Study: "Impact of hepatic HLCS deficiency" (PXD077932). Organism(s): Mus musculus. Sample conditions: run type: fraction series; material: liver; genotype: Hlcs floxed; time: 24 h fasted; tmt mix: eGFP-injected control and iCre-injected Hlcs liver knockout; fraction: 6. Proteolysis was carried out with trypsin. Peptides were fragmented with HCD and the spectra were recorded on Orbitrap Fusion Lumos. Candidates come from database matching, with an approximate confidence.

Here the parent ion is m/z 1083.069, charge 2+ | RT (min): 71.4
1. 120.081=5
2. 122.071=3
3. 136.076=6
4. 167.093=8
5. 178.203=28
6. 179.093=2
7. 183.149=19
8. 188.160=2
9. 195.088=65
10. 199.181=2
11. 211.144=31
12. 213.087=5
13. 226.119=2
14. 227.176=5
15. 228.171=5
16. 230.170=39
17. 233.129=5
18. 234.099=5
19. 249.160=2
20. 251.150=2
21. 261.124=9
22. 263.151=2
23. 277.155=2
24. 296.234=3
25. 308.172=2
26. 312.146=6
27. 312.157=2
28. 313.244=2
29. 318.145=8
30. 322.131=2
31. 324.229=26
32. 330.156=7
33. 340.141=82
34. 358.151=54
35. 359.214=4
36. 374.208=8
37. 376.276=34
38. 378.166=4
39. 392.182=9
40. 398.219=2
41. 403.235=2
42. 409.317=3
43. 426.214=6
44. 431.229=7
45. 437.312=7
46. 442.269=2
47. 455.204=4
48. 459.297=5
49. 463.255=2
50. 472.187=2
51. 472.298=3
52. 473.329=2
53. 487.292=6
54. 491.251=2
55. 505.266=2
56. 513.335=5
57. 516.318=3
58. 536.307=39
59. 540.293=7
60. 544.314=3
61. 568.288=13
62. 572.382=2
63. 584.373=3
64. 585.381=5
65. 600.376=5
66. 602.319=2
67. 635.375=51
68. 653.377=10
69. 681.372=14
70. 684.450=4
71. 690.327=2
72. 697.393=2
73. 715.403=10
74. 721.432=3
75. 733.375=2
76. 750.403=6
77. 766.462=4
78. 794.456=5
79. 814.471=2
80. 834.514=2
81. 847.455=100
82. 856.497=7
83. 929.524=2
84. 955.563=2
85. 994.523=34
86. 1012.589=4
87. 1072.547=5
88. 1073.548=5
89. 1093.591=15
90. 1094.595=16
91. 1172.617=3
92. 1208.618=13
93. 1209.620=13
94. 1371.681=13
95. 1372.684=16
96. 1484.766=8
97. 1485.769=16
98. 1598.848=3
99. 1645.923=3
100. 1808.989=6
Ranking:
1. HGYPLILYDVFPDVC[Carbamidomethyl]K[TMT6plex], 0.99
Modified residues: carbamidomethylation on C15 and a TMT 6/10/11-plex tag on K16
Molecular formula: C100[13C]4H154N21[15N]O26S
Theoretical neutral mass: 2164.1230 Da
Bonds covered: 14 of 15
Taxon: Mus musculus
Observed mass: 2164.123 Da
Fragment ions: 120.081 [imm F]; 136.076 [imm Y]; 167.093 [a2]; 183.149 [internal PL-CO]; 195.088 [b2]; 199.181 [internal LI-CO]; 211.144 [internal PL]; 213.087 [internal PD]; 227.176 [internal LI]; 230.170 [intact tag]; 233.129 [internal YP-CO]; 249.160 [internal LY-CO]; 261.124 [internal YP]; 277.155 [internal LY]; 312.157 [internal PDV]; 318.145 [internal GYP]; 324.229 [internal PLI]; 330.156 [a3]; 340.141 [b3-H2O]; 358.151 [b3]; 374.208 [internal YPL]; 376.276 [y1]; 378.166 [internal YDV]; 392.182 [internal LYD]; 431.229 [internal GYPL]; 437.312 [internal PLIL]; 455.204 [b4]; 472.187 [internal PDVC[Carbamidomethyl]]; 487.292 [internal YPLI]; 491.251 [internal LYDV]; 505.266 [internal ILYD]; 536.307 [y2]; 540.293 [a5]; 568.288 [b5]; 600.376 [internal PLILY]; 635.375 [y3]; 653.377 [a6]; 681.372 [b6]; 715.403 [internal PLILYD]; 733.375 [y4-NH3]; 750.403 [y4]; 766.462 [a7]; 794.456 [b7]; 847.455 [y5]; 994.523 [y6]; 1072.547 [b9]; 1073.548 [b9 isotope]; 1093.591 [y7]; 1094.595 [y7 isotope]; 1208.618 [y8]; 1209.620 [y8 isotope]; 1371.681 [y9]; 1372.684 [y9 isotope]; 1484.766 [y10]